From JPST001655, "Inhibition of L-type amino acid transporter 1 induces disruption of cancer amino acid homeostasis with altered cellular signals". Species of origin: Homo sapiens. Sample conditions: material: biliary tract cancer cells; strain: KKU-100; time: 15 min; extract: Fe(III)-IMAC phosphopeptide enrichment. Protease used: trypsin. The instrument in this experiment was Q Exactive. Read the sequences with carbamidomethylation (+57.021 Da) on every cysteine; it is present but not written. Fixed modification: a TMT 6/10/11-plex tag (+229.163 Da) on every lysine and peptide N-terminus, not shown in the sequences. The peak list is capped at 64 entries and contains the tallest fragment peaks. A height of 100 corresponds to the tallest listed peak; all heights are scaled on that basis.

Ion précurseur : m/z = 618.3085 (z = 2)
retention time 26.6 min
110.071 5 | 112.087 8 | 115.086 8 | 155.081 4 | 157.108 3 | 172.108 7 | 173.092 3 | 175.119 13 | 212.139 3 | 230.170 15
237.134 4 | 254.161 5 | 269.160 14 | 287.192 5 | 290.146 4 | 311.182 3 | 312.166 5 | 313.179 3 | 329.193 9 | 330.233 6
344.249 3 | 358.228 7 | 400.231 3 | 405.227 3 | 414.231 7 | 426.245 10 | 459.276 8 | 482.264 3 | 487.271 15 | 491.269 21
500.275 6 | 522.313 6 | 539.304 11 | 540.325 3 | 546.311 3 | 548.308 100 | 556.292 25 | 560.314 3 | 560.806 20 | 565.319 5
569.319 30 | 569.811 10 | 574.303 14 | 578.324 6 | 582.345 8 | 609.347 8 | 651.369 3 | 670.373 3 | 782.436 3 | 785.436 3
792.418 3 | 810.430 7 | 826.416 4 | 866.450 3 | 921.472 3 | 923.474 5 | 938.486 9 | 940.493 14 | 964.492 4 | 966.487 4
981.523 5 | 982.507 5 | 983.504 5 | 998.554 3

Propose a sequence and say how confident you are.
1. GAES[+79.9663]PRPGR 99%

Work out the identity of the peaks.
{"y1": 175.119, "y3": 329.193, "y5": 582.345, "b1": 287.192, "b2": 358.228, "b3": 487.271, "y1-H2O": 157.108, "y3-H2O": 311.182, "y3-NH3": 312.166, "y5-NH3": 565.319, "y6-H3PO4": 651.369, "b4-H3PO4": 556.292, "b6-H3PO4++": 405.227, "b8-H3PO4++": 482.264, "a2": 330.233, "a3": 459.276, "parent-H3PO4++": 569.319, "imm R-NH3": 112.087, "whole tag": 230.170}

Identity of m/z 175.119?
The peak at m/z 175.119 belongs to y1, i.e. the last residue (R), charge 1+.

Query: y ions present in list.
y1, y3 and y5.

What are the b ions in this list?
b1, b2 and b3.